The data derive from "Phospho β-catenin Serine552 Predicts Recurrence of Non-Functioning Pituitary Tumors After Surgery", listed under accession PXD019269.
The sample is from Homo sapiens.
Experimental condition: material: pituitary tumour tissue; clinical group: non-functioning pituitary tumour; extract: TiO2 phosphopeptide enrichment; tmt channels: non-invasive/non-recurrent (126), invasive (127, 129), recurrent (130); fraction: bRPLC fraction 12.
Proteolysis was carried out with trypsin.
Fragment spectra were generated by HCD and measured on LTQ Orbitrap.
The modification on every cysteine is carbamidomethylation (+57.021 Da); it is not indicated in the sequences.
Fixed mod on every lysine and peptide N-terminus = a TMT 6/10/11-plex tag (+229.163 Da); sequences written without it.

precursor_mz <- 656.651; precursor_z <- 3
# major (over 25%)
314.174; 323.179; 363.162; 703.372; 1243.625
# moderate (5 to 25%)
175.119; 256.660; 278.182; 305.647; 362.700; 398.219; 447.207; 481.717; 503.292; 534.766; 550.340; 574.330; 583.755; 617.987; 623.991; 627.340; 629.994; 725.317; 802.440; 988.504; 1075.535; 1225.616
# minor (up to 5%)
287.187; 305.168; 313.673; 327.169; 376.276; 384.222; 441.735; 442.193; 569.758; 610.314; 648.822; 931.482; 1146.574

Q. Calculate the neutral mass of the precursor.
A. It comes to 1966.931 Da, via (m/z − 1.00728) × 3.

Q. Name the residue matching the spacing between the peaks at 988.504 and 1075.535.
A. A difference of 87.031 is observed; it matches serine (S), residue mass 87.032.

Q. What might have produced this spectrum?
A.
- RGS[+79.9663]DPASGEVEASQLR, probability 99%

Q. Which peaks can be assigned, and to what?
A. y1 +R 175.119; y4 +SQL 503.292; y5 +A 574.330; y6 +E 703.372; y7 +V 802.440; y8 +E 931.482; y9 +G 988.504; y10 +S 1075.535; y11 +A 1146.574; y12 +P 1243.625; b3^2 +RGS[+79.9663] 305.647; b4 +D 725.317; b4^2 363.162; b6^2 +PA 447.207; b9^2 +SGE 583.755; y12-H2O 1225.616; b3-H3PO4^2 256.660; b4-H3PO4 627.340; b4-H3PO4^2 314.174; b5-H3PO4^2 362.700; b6-H3PO4^2 398.219; b7-H3PO4^2 441.735; b7-H2O^2 481.717; b9-H3PO4^2 534.766; b11-H3PO4^2 648.822; parent-H3PO4^3 623.991; PASGE internal 442.193

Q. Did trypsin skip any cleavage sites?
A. 1: after R1.

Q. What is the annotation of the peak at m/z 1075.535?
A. Assignment for m/z 1075.535: y10, i.e. the last 10 residues (SGEVEASQLR), charge 1+.

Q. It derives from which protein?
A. Transmembrane protein 40 (TMEM40, Q8WWA1), residues 135 to 150.

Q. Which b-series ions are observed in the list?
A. b3, b4, b6 and b9.